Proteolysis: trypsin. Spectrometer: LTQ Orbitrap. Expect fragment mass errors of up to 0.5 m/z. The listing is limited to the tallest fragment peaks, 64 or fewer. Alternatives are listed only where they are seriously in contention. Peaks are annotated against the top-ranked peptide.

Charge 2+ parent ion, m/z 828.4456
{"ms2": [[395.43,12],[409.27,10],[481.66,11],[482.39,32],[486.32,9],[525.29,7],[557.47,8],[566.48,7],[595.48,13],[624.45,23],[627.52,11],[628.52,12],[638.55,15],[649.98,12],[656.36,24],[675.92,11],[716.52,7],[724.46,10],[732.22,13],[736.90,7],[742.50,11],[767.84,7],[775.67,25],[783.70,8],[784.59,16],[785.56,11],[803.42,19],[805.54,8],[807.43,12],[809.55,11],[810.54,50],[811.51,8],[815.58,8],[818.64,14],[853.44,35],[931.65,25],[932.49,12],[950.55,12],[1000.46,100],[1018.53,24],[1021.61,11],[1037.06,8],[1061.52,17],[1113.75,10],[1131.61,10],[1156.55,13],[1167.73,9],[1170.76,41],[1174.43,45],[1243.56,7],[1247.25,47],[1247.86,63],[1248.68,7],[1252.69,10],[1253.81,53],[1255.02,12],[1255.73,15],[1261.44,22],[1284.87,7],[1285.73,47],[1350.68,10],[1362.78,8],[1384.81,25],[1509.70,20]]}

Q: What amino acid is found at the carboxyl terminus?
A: It is lysine (K).

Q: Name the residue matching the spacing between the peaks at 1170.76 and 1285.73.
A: The match is aspartate (D): gap 114.97, residue mass 115.03.

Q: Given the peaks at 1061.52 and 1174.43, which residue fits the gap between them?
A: Subtraction gives 112.91, which matches the residue mass of leucine or isoleucine (L/I) (113.08).

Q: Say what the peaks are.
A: 395.43 -> y3 | 482.39 -> y4 | 486.32 -> b5 | 525.29 -> b6-H2O | 557.47 -> y9²⁺ | 595.48 -> y5 | 656.36 -> b7 | 724.46 -> y6 | 742.50 -> y13²⁺ | 803.42 -> b8 | 853.44 -> y7 | 1000.46 -> y8 | 1061.52 -> b10 | 1113.75 -> y9 | 1156.55 -> b11-H2O | 1170.76 -> y10 | 1174.43 -> b11 | 1243.56 -> b12-H2O | 1261.44 -> b12 | 1285.73 -> y11 | 1384.81 -> y12

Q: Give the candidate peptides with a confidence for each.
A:
#1 TAVVDGIFEEISLEK[+6.0201] (0.99)

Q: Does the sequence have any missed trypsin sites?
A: No.

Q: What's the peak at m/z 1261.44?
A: m/z 1261.44, ion b12, the first 12 residues (TAVVDGIFEEIS), charge 1+.

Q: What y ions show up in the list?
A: y3, y4, y5, y6, y7, y8, y9, y10, y11, y12 and y13.